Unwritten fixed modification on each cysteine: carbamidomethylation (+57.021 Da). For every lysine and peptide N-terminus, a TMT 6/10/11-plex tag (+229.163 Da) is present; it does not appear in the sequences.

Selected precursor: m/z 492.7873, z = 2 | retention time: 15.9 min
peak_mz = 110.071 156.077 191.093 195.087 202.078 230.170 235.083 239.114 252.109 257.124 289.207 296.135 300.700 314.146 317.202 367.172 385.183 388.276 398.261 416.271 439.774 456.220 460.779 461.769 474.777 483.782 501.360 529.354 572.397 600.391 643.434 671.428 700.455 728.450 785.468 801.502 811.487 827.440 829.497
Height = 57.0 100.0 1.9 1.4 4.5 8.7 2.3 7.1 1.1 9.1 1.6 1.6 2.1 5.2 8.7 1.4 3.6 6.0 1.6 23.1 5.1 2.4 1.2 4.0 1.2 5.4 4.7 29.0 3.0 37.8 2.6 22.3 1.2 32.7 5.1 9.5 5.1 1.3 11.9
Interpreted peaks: 156.077 y1; 110.071 immonium H; 600.391 b4; 728.450 b6; 529.354 b3; 416.271 b2; 671.428 b5; 829.497 b7; 801.502 a7; 257.124 y2; 317.202 b1; 230.170 whole tag; 239.114 y2-H2O; 388.276 a2; 483.782 parent-H2O^2+; 314.146 y3; 811.487 b7-H2O; 501.360 a3; 385.183 y4; 572.397 a4; 643.434 a5; 456.220 y5; 289.207 a1; 296.135 y3-H2O; 398.261 b2-H2O; 367.172 y4-H2O; 700.455 a6
Proposed peptides:
  SVIAAGTH - near certain, 99%
Backbone bonds with an ion: 7 of 7
Measured neutral mass: 983.560 Da
Peptide ends: one end was not made by the enzyme
Residues the ladder does not order: none

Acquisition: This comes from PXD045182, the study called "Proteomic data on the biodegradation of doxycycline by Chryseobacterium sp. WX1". Sample: Chryseobacterium sp. P567. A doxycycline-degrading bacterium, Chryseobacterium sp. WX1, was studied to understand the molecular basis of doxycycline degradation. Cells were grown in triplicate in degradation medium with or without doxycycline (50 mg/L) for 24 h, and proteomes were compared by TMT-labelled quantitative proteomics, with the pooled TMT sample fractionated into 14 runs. Sample details: strain: WX1; material: cells; time: 24 h; medium: doxycycline degradation medium. Digestion protease: trypsin. Instrument: Orbitrap Exploris 480 (fragmentation by HCD).